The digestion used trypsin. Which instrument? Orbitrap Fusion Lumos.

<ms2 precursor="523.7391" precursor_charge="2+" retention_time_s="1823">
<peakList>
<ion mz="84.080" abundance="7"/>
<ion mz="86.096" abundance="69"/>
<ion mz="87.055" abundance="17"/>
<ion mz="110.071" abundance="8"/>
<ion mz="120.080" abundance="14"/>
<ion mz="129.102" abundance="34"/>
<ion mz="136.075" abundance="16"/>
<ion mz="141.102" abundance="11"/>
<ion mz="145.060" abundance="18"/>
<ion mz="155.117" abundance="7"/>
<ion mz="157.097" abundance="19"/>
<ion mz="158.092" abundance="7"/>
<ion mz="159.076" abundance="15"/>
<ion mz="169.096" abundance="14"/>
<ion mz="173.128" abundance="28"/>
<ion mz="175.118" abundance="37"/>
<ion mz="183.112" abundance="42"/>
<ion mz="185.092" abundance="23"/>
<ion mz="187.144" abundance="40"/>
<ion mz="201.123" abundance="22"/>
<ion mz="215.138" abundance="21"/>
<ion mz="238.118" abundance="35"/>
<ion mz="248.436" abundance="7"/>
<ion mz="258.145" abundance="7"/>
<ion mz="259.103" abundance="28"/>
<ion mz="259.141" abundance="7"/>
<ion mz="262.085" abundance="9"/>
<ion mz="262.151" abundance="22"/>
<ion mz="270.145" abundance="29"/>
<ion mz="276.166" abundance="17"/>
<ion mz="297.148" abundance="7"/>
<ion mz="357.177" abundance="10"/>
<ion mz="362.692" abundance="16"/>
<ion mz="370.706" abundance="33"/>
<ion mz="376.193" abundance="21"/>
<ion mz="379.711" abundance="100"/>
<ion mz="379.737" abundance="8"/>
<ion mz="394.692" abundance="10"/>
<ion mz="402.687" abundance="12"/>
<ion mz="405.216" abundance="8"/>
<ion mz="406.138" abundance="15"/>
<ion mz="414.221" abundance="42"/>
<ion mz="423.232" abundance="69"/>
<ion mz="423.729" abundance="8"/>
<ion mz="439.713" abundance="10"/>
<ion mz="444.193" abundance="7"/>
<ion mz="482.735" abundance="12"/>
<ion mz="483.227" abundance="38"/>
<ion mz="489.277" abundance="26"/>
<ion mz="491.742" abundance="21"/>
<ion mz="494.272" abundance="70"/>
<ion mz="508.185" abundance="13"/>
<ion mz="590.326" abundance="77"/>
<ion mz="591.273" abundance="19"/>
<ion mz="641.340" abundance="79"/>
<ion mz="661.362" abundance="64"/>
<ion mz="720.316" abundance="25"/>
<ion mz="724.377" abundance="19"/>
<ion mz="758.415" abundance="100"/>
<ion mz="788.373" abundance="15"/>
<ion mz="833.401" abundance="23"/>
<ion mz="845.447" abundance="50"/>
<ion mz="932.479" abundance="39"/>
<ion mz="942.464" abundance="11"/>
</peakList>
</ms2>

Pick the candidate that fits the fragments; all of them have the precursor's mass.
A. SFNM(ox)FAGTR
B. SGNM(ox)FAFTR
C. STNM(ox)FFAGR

The peptide is SGNM(ox)FAFTR (B).

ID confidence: firm, 99%
Matched peaks: y1 175.118, y2 276.166, y3 423.232, y4 494.272, y5 641.340, y6 788.373, y6^2 394.692, b2 145.060, b3 259.103, b4 406.138, y1-NH3 158.092, y2-NH3 259.141, y6-CH4SO 724.377, y6-CH4SO^2 362.692, parent-CH4SO^2 491.742, N immonium 87.055, F immonium 120.080